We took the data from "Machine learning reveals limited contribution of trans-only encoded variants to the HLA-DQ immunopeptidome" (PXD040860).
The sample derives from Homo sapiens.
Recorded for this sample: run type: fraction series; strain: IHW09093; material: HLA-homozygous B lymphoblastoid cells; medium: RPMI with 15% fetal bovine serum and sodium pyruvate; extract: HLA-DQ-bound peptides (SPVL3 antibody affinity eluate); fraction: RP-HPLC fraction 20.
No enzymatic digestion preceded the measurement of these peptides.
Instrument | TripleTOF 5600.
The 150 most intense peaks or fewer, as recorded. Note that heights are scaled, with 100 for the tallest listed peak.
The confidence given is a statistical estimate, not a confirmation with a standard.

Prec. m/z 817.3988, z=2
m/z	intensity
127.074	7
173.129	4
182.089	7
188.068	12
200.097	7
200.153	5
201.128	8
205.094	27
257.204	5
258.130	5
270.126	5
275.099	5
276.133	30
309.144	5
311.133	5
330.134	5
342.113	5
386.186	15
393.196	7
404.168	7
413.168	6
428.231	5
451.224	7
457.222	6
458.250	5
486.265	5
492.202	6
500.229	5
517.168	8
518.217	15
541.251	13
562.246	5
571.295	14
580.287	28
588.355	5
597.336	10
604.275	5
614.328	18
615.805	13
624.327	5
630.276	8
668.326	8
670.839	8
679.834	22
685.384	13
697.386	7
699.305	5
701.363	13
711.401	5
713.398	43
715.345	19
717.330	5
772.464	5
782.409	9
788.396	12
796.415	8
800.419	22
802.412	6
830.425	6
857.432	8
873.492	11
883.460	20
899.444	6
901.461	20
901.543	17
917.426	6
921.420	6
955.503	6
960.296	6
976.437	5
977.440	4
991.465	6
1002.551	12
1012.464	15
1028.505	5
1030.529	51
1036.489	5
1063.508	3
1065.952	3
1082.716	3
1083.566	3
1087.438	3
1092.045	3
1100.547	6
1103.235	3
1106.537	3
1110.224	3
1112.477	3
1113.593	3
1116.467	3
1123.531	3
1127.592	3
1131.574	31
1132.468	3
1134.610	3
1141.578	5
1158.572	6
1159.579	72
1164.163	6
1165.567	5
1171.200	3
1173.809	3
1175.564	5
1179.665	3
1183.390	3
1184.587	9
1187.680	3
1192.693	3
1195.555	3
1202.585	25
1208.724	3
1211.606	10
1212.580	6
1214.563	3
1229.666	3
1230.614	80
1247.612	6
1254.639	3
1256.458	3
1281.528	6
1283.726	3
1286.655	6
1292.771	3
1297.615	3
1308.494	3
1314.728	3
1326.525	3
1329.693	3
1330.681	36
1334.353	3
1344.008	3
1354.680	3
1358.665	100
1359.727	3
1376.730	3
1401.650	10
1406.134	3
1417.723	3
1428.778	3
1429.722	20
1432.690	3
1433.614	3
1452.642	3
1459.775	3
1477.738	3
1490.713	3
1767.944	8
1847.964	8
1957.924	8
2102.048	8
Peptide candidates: {"ISERQVSTEEAQAW": "99%"}
PTMs: none; Molecular formula: C69H108N20O26; Matched intensity: 54%; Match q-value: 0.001; Protein: Ras-related protein Rab-9A (RAB9A, P51151); Protein positions: 128-141; Organism: Homo sapiens; Observed mass: 1632.783 Da
Explained peaks:
173.129: a2+
201.128: b2+
205.094: y1+
276.133: y2+
330.134: int. EEA
386.186: y3-H2O+
451.224: b8++
457.222: y4-H2O+
486.265: b4+
571.295: b10-H2O++
580.287: b10++
604.275: y5+
614.328: b5+
615.805: b11++
670.839: b12-H2O++
679.834: b12++
713.398: b6+
715.345: b13++
717.330: y12++
782.409: b7-H2O+
800.419: b7+
873.492: a8+
883.460: b8-H2O+
901.461: b8+
921.420: y8+
1030.529: b9+
1131.574: a10+
1141.578: b10-H2O+
1159.579: b10+
1212.580: b11-H2O+
1230.614: b11+
1286.655: y11-H2O+
1330.681: a12+
1358.665: b12+
1429.722: b13+